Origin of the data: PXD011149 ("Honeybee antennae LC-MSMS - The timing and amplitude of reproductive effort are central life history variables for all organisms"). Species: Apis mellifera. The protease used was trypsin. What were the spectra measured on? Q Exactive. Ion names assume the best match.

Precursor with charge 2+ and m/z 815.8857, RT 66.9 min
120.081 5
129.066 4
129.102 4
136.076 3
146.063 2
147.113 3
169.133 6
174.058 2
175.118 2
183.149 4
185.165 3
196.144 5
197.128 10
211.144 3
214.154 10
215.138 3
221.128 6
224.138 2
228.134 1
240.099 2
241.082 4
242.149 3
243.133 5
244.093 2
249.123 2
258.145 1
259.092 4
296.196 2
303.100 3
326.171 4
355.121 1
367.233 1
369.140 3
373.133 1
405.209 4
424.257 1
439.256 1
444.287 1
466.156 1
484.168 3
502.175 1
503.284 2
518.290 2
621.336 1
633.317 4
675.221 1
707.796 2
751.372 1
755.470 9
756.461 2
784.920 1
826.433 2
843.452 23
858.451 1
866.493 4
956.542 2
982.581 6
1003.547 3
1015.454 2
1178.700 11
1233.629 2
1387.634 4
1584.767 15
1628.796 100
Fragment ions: 129.102 y1-H2O, 146.063 a1, 147.113 y1, 174.058 b1, 303.100 b2, 405.209 y4, 518.290 y5, 633.317 y6, 675.221 b5, 826.433 y8-NH3, 843.452 y8, 956.542 y9
Peptide: (+42.01)-MEEQDIPIDINSGK, probability 90%
Mass error: +0.8 ppm; Matched intensity: 16%; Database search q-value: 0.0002; From protein: CDK5 regulatory subunit-associated protein 3 (727480, A0A7M7LMA2); Residues: 1-14; Protein's organism: Apis mellifera; Residues whose order the peaks leave open: E3-D5, P7-I8, N11-G13